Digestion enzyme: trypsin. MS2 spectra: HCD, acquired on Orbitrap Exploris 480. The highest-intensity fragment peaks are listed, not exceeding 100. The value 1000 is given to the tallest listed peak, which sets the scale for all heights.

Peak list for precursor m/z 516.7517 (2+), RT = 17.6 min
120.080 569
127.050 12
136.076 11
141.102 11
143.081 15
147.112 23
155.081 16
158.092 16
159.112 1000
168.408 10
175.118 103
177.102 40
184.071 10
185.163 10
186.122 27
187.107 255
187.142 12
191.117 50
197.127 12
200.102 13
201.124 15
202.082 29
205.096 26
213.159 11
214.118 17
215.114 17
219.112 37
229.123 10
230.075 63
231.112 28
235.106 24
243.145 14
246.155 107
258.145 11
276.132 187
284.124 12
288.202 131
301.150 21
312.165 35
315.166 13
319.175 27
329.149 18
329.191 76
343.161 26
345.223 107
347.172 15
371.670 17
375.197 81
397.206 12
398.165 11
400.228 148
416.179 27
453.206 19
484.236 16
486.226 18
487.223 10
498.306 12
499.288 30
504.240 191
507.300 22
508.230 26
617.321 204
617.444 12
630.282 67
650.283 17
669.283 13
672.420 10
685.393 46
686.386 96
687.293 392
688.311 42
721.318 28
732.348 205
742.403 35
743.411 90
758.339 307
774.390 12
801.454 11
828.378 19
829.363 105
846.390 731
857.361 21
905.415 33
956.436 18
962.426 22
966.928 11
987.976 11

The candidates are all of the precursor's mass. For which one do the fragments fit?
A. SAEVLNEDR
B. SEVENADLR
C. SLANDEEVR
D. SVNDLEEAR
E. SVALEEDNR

D: SVNDLEEAR.

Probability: 99%
Annotated peaks: 175.118 y1+, 246.155 y2+, 375.197 y3+, 504.240 y4+, 617.321 y5+, 732.348 y6+, 846.390 y7+, 187.107 b2+, 301.150 b3+, 416.179 b4+, 158.092 y1-NH3+, 486.226 y4-H2O+, 828.378 y7-H2O+, 829.363 y7-NH3+, 284.124 b3-NH3+, 398.165 b4-H2O+, 159.112 a2+, 186.122 int VN-CO, 202.082 int ND-CO, 214.118 int VN, 230.075 int ND, 343.161 int NDL